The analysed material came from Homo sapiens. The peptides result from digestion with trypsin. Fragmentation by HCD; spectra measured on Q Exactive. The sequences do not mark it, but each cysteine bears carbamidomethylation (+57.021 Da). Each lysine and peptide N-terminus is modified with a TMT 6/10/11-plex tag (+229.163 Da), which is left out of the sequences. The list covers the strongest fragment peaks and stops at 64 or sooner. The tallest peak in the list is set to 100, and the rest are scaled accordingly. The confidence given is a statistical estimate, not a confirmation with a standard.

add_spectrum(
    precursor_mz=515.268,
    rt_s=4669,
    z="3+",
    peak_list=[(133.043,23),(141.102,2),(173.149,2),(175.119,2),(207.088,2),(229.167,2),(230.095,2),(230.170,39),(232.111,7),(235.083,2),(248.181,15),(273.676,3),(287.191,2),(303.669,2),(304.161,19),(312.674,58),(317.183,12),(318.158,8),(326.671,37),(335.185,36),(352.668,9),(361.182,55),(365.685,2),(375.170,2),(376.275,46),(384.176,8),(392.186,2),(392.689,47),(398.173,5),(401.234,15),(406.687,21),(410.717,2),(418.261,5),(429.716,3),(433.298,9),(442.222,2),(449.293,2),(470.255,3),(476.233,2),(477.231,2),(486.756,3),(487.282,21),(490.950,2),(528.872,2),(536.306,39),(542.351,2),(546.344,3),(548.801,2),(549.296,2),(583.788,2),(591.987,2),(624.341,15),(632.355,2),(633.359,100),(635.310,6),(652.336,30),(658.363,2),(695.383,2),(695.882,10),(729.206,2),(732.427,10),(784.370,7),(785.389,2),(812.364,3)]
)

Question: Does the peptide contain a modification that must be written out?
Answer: None.

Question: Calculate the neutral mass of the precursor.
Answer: 1542.782 Da, from (m/z − 1.00728) × 3.

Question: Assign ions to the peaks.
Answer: 376.275 y1; 536.306 y2; 633.359 y3; 317.183 y3++; 732.427 y4; 287.191 b1; 401.234 b2; 652.336 b4; 326.671 b4++; 812.364 b5; 406.687 b5++; 635.310 b4-NH3; 318.158 b4-NH3++; 398.173 b5-NH3++; 487.282 a3; 624.341 a4; 784.370 a5; 133.043 Imm-C(cam); 230.170 whole tag

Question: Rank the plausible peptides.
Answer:
#1 GNNHCVPCK | high

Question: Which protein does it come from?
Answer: Tumor necrosis factor receptor superfamily member 3 (LTBR, P36941), residues 163 to 171.

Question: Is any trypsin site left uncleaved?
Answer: No site was missed.

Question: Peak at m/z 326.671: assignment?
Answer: At m/z 326.671: b4++, corresponding to the first 4 residues (GNNH), charge 2+.